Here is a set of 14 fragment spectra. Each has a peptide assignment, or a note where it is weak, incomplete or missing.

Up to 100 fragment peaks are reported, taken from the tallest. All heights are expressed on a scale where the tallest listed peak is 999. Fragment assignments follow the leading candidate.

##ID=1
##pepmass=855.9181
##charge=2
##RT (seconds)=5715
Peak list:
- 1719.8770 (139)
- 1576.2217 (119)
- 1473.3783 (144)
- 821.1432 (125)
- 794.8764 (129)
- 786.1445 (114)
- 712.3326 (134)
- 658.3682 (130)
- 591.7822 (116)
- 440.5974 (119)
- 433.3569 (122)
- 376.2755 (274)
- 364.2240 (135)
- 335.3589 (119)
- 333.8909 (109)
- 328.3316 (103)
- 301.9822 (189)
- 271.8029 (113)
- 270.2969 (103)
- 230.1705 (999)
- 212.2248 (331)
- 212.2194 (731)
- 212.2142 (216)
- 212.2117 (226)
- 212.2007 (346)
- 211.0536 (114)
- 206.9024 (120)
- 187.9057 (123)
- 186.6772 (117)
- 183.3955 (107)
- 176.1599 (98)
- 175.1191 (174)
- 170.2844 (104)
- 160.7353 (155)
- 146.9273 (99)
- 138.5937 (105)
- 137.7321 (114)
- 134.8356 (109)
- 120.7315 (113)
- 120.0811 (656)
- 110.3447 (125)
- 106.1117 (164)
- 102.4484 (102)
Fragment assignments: no ion series assigned
Putative peptide: no reliable match

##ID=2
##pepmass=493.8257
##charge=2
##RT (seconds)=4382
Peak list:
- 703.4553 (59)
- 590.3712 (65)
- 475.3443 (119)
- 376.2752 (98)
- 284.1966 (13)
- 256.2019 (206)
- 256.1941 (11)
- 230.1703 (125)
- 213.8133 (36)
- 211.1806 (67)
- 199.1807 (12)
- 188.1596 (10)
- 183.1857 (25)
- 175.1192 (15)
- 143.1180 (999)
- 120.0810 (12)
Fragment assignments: no ion series assigned
Putative peptide: no peptide assigned

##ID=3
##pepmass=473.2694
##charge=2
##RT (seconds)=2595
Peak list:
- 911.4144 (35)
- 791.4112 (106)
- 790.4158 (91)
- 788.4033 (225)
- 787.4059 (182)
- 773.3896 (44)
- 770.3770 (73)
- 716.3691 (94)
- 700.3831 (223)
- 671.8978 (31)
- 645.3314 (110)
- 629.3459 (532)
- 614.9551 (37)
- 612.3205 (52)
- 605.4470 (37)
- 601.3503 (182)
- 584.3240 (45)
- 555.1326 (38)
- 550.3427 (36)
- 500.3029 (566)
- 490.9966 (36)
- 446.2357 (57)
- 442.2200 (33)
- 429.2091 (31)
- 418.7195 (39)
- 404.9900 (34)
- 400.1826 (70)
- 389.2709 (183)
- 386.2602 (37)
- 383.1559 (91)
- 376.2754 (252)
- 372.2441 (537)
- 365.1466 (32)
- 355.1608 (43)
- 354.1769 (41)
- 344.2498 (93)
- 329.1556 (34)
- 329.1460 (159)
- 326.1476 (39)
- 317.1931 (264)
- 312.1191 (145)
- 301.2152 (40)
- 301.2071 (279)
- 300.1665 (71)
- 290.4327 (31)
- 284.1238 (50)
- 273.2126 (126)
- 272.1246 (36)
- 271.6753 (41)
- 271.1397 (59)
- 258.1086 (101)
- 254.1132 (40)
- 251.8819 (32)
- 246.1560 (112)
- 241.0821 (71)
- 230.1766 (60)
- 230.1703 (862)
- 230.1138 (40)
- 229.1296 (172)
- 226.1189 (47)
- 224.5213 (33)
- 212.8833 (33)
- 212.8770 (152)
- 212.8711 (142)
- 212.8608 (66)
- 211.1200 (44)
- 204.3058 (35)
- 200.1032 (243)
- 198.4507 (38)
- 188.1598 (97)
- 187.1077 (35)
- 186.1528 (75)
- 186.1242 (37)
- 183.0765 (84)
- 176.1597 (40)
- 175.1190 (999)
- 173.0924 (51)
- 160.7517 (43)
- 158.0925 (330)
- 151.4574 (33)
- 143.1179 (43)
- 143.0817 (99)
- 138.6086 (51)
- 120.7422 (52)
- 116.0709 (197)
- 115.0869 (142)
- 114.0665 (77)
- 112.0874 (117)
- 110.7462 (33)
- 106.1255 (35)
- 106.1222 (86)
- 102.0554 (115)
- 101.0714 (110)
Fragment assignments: 101.0714: immonium Q; 102.0554: immonium E; 112.0874: immonium R-NH3; 115.0869: internal-AA-CO; 143.0817: internal-AA; 158.0925: y1-NH3; 175.1190: y1; 200.1032: internal-AQ; 229.1296: y2-NH3; 230.1138: internal-QE-CO; 230.1703: whole tag; 246.1560: y2; 254.1132: internal-EAA-H2O; 258.1086: internal-QE; 272.1246: internal-EAA; 273.2126: a1; 300.1665: y3-NH3; 301.2071: b1; 317.1931: y3; 329.1460: internal-AQE; 344.2498: a2; 372.2441: b2; 400.1826: internal-AQEA; 429.2091: y4-NH3; 446.2357: y4; 500.3029: b3; 601.3503: a4; 612.3205: b4-NH3; 629.3459: b4; 645.3314: y6; 700.3831: b5
Putative peptide: [+229.1629]-AAQEAAR [fairly high, 85%]
Bonds covered: 6 of 6 | Organism: Drosophila melanogaster | Stretches of unproven order: none

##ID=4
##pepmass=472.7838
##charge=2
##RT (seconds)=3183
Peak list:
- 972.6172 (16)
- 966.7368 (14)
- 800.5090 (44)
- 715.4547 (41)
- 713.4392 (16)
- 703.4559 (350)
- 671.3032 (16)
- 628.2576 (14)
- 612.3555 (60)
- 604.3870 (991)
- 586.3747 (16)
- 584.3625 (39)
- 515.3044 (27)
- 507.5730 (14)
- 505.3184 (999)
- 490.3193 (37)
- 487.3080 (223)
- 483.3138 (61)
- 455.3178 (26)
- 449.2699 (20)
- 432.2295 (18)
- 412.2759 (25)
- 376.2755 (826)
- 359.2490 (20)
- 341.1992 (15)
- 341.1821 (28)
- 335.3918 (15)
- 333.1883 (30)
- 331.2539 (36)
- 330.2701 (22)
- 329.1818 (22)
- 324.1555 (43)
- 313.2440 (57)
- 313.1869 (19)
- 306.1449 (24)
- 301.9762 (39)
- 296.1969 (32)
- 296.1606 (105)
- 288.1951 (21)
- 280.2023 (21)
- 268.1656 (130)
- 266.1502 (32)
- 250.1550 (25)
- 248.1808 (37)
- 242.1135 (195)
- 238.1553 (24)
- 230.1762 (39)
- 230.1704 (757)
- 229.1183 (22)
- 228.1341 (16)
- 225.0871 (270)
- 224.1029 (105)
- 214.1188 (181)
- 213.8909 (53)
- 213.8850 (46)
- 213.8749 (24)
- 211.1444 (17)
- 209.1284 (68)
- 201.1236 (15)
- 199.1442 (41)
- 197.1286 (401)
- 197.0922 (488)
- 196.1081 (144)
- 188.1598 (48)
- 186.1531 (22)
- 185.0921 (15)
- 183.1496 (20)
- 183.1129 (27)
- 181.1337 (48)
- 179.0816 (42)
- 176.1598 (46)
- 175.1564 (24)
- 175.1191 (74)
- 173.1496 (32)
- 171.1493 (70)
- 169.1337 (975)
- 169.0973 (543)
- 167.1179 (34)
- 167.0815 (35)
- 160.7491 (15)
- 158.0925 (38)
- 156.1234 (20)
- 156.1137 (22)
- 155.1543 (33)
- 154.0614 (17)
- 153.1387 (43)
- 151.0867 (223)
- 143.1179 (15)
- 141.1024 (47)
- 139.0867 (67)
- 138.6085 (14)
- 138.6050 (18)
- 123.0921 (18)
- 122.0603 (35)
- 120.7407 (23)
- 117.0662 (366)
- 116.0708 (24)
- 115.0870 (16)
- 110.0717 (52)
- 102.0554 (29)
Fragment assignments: no ion series assigned
Putative peptide: none found

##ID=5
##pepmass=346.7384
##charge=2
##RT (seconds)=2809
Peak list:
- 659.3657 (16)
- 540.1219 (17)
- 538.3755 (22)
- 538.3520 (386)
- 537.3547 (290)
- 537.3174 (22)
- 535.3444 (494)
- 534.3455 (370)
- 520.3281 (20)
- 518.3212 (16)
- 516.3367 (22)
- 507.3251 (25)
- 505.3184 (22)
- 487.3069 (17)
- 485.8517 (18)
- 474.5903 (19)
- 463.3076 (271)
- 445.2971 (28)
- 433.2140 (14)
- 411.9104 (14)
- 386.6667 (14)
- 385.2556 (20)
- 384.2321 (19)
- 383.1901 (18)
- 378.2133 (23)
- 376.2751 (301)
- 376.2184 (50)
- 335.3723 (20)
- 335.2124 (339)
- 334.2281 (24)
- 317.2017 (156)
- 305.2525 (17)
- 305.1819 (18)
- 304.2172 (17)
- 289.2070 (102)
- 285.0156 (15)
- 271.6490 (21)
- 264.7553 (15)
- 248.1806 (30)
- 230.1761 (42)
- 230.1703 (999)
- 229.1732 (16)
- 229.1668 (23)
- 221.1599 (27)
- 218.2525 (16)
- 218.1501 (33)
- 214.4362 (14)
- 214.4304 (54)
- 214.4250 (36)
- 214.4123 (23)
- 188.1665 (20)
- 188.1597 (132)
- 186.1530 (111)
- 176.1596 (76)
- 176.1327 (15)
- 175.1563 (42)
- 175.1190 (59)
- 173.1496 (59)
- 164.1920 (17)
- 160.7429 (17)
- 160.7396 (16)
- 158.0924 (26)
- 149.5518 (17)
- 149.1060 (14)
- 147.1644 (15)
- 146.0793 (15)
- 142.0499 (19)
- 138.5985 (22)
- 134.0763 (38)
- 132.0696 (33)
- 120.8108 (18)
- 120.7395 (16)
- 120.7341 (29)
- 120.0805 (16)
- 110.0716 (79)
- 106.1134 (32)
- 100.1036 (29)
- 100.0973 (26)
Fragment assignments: no ion series assigned
Putative peptide: none found

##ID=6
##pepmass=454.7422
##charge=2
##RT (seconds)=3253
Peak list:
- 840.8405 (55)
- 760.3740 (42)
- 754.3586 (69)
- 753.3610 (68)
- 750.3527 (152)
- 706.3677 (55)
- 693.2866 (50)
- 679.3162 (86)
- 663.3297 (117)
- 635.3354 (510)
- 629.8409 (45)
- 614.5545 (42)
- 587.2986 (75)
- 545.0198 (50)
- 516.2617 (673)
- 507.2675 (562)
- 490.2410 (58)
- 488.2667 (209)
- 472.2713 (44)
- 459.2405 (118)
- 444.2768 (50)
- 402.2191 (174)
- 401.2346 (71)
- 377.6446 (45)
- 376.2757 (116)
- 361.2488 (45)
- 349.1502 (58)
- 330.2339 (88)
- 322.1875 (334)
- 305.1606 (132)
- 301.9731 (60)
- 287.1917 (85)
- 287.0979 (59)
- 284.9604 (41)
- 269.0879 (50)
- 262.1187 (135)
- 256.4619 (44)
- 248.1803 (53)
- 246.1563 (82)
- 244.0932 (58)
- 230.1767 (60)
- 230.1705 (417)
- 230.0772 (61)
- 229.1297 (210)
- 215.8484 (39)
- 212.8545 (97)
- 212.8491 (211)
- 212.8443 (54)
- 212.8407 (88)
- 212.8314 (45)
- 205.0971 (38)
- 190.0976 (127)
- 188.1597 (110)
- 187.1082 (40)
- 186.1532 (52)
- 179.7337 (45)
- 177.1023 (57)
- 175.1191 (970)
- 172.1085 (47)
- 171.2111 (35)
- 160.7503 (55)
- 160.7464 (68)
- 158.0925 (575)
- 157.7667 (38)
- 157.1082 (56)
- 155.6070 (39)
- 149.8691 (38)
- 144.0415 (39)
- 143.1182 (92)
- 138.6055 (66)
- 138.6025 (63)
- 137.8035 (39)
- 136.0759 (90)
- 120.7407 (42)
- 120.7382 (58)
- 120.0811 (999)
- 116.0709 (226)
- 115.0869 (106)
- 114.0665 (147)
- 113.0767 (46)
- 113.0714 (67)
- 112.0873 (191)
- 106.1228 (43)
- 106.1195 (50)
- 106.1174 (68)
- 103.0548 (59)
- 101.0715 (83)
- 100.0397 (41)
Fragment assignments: 112.0873: immonium R-NH3; 120.0811: immonium F; 157.1082: y1-H2O; 158.0925: y1-NH3; 175.1191: y1; 177.1023: internal-GF-CO; 205.0971: internal-GF; 229.1297: y2-NH3; 230.0772: internal-DGG; 230.1705: whole tag; 246.1563: y2; 262.1187: internal-GGF; 287.1917: b1; 402.2191: b2; 459.2405: b3; 488.2667: a4; 490.2410: y5-NH3; 507.2675: y5; 516.2617: b4; 635.3354: a5; 663.3297: b5
Putative peptide: [+229.1629]-GDGGFAR [fairly high, 85%]
Bonds covered: 6 of 6 | Organism: Drosophila melanogaster | Stretches of unproven order: none

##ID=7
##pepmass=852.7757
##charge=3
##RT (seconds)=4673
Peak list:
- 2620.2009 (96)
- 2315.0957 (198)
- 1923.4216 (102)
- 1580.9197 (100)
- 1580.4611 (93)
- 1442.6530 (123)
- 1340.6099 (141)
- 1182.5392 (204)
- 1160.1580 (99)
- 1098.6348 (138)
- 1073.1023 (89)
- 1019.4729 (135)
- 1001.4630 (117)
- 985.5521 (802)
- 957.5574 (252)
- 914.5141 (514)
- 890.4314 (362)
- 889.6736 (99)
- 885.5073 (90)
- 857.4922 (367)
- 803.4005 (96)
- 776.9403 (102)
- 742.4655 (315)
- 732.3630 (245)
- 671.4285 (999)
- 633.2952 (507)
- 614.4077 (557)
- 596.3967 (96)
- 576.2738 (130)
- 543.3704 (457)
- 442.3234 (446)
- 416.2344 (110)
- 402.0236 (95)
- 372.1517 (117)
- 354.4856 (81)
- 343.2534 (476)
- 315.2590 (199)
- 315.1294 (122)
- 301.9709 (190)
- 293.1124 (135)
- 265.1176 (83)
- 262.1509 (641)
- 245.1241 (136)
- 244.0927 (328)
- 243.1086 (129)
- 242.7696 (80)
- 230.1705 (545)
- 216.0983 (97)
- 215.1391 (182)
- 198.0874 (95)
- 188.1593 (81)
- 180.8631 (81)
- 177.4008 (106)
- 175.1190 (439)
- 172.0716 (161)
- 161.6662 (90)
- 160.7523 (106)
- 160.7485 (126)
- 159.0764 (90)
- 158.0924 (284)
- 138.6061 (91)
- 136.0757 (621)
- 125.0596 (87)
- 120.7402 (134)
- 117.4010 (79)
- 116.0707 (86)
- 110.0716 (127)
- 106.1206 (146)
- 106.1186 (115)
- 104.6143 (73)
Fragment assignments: no ion series assigned
Putative peptide: unassigned

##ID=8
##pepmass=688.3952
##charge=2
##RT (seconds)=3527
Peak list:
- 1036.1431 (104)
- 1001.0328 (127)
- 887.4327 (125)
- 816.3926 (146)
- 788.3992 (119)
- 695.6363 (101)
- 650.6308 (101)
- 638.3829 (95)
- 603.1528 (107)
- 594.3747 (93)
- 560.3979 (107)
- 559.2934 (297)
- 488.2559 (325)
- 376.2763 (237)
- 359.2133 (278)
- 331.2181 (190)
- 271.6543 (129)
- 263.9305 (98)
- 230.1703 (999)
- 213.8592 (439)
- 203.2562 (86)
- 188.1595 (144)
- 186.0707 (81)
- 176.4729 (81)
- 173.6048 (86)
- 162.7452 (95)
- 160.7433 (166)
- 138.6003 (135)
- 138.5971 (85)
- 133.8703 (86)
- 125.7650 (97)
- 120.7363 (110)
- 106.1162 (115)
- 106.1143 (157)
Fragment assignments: 230.1703: whole tag; 331.2181: a1; 359.2133: b1; 376.2763: y1; 488.2559: b2; 559.2934: b3; 560.3979: y3; 788.3992: a5; 816.3926: b5; 887.4327: b6
Putative peptide: [+229.1629]-EEAQEAIK[+229.1629] [medium, 80%]

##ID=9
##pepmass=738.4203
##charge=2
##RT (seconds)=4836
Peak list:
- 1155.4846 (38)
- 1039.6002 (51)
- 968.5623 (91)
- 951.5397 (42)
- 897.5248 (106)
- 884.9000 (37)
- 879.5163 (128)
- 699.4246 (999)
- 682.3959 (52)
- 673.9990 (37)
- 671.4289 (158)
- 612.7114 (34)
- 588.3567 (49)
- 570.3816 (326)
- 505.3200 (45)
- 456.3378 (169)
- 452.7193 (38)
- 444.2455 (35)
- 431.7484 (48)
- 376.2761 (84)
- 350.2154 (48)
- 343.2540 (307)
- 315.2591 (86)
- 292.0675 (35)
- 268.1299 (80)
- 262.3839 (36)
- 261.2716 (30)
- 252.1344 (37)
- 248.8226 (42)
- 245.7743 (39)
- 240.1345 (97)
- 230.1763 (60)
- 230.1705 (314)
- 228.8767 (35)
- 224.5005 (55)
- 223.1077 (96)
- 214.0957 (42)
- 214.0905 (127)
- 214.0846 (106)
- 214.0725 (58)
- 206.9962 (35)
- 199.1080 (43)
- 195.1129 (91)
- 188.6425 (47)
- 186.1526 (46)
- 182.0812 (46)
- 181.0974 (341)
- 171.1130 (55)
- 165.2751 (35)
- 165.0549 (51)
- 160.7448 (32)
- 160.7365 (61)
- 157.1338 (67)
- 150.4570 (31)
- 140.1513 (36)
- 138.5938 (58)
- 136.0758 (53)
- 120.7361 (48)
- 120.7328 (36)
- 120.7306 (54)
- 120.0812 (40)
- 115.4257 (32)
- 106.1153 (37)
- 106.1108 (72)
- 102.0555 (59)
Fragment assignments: no ion series assigned
Putative peptide: unknown

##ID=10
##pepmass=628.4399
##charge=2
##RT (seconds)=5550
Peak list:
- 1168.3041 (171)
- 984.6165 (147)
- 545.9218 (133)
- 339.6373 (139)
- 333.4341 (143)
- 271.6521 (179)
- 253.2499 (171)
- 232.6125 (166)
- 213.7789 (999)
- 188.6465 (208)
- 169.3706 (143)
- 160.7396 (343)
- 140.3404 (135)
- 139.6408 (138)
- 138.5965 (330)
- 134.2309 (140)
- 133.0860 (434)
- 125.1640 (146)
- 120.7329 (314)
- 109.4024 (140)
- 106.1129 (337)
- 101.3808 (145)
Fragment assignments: no ion series assigned
Putative peptide: no confident match

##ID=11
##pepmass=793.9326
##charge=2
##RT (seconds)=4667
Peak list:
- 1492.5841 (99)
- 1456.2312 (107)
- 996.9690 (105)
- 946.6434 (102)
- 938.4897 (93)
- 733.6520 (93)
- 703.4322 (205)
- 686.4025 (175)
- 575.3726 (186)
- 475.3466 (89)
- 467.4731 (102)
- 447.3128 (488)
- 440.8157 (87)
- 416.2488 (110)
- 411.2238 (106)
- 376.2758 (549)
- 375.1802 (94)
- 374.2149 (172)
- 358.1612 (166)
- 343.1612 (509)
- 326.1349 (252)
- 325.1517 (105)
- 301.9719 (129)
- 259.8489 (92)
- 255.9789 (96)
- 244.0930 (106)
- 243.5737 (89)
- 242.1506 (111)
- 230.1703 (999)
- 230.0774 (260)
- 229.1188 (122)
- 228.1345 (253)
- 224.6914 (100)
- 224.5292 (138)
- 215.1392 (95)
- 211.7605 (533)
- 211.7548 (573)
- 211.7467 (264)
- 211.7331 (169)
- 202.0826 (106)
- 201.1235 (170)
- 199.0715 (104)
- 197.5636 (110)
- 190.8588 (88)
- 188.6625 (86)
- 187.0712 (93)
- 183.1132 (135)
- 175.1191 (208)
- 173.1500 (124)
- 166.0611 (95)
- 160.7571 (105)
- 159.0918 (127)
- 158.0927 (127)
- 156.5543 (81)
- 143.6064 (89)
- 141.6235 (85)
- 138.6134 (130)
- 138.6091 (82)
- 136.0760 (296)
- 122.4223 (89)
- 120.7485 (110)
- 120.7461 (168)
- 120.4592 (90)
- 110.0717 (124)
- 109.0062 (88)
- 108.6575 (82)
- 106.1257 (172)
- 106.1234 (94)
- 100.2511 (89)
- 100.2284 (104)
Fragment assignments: no ion series assigned
Putative peptide: unidentified

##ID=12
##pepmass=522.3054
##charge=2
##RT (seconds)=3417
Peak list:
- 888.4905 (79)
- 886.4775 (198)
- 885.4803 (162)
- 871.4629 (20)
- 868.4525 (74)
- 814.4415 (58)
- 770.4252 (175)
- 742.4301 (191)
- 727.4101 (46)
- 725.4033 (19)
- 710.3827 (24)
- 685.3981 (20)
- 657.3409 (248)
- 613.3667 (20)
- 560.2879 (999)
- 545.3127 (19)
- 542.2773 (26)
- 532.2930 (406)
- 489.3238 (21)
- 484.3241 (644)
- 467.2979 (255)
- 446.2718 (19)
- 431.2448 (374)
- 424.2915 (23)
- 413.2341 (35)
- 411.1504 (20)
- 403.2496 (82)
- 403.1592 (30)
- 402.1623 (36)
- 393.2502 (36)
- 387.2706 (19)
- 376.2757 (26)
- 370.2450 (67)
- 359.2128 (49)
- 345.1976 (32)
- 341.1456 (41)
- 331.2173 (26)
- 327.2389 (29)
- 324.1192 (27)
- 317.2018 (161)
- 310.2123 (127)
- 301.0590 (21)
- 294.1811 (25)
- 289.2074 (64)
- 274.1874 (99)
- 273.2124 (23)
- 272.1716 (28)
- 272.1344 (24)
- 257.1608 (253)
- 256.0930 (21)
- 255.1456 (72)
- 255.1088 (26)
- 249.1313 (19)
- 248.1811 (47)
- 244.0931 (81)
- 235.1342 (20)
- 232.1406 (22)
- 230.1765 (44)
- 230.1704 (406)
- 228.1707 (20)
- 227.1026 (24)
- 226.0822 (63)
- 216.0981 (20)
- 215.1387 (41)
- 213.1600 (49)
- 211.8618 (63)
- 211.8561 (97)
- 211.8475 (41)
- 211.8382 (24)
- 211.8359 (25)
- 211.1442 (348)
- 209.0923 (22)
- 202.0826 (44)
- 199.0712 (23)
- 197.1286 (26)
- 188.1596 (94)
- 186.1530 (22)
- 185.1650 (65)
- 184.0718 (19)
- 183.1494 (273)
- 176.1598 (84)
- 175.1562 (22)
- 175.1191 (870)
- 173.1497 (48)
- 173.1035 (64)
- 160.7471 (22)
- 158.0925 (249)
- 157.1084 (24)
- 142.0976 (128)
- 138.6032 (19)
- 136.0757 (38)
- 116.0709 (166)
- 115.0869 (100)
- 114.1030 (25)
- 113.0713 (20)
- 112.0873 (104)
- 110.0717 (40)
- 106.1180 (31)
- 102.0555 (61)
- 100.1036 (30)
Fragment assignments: 102.0555: immonium E; 112.0873: immonium R-NH3; 157.1084: y1-H2O; 158.0925: y1-NH3; 175.1191: y1; 183.1494: internal-PL-CO; 185.1650: internal-LV-CO; 209.0923: internal-EP-H2O; 211.1442: internal-PL; 213.1600: internal-LV; 216.0981: internal-NE-CO; 226.0822: internal-NE-H2O; 227.1026: internal-EP; 230.1704: whole tag; 244.0931: internal-NE; 257.1608: y2-NH3; 274.1874: y2; 289.2074: a1; 310.2123: internal-PLV; 317.2018: b1; 341.1456: internal-NEP; 370.2450: y3-NH3; 387.2706: y3; 403.2496: a2; 413.2341: b2-H2O; 431.2448: b2; 467.2979: y4-NH3; 484.3241: y4; 532.2930: a3; 542.2773: b3-H2O; 560.2879: b3; 613.3667: y5; 657.3409: b4; 710.3827: y6-NH3; 727.4101: y6; 742.4301: a5; 770.4252: b5
Putative peptide: [+229.1629]-SNEPLVR [fairly high, 95%]
Bonds covered: 6 of 6 | Stretches of unproven order: none

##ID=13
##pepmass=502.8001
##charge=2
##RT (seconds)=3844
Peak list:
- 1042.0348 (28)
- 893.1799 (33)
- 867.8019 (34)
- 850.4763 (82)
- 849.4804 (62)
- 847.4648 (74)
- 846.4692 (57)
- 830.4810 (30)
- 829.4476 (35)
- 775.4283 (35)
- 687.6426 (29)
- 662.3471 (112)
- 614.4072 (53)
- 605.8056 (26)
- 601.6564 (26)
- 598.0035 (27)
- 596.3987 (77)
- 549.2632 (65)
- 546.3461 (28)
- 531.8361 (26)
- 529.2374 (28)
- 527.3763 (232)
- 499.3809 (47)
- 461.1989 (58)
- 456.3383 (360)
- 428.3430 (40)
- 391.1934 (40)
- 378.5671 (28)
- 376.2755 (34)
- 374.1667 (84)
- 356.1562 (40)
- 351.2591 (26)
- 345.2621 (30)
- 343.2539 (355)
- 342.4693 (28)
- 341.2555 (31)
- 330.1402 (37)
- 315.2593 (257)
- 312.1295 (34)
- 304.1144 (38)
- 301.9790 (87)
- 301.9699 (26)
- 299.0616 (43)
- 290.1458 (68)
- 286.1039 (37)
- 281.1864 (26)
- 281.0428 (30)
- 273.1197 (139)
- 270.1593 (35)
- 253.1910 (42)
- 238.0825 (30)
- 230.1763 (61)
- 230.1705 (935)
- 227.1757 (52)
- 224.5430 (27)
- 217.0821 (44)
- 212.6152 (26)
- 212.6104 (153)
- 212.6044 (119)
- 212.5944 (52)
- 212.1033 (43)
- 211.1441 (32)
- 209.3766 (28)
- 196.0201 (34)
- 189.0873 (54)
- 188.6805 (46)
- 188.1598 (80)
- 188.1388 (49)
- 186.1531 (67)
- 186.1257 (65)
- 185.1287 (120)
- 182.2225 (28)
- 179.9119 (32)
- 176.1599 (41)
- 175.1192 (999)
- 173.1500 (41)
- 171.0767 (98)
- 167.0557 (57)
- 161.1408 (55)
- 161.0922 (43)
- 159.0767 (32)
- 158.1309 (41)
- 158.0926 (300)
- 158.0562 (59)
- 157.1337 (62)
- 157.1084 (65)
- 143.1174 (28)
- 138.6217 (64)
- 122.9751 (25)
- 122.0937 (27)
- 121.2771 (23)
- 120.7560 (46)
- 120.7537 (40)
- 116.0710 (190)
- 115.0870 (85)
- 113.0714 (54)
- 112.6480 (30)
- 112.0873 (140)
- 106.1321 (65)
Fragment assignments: 112.0873: immonium R-NH3; 157.1084: y1-H2O; 157.1337: internal-LA-CO; 158.0926: y1-NH3; 159.0767: internal-AS; 161.0922: internal-ST-CO; 171.0767: internal-ST-H2O; 175.1192: y1; 185.1287: internal-LA; 189.0873: internal-ST; 217.0821: internal-TD; 230.1705: whole tag; 273.1197: y2-NH3; 286.1039: internal-STD-H2O; 290.1458: y2; 304.1144: internal-STD; 315.2593: a1; 343.2539: b1; 374.1667: y3-NH3; 391.1934: y3; 428.3430: a2; 456.3383: b2; 461.1989: y4-NH3; 499.3809: a3; 527.3763: b3; 549.2632: y5; 596.3987: b4-H2O; 614.4072: b4; 662.3471: y6; 830.4810: b6
Putative peptide: [+229.1629]-LLASTDR [medium, 75%]

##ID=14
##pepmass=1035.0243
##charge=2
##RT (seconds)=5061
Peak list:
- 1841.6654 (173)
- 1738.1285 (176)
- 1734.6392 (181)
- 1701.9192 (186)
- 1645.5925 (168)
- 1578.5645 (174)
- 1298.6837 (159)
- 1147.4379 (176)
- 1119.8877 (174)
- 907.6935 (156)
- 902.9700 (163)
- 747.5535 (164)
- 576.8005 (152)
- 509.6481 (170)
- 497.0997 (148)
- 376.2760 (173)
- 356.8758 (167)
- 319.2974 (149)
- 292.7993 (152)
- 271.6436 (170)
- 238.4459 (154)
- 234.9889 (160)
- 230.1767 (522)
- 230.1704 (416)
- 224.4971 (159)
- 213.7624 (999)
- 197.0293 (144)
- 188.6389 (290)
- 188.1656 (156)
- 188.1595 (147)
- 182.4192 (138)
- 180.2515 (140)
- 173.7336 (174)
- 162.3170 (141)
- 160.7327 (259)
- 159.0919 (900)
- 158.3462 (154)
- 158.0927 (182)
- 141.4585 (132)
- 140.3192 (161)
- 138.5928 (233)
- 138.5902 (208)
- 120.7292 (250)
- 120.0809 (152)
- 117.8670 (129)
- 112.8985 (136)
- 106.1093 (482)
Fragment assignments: no ion series assigned
Putative peptide: none found

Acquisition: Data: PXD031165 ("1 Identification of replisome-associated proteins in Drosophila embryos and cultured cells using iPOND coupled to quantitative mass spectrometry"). Species sampled: Drosophila melanogaster. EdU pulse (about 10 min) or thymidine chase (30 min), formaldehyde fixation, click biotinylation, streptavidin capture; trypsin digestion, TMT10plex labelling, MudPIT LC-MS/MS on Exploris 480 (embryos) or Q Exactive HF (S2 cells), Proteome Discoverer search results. Sample details: material: whole embryos; time: 3-5 h after egg laying (post-MZT); extract: iPOND streptavidin pull-down of EdU-labelled nascent chromatin; multiplexed conditions: EdU pulse and thymidine chase replicates. Protein cleavage by trypsin. Spectra were acquired by HCD fragmentation.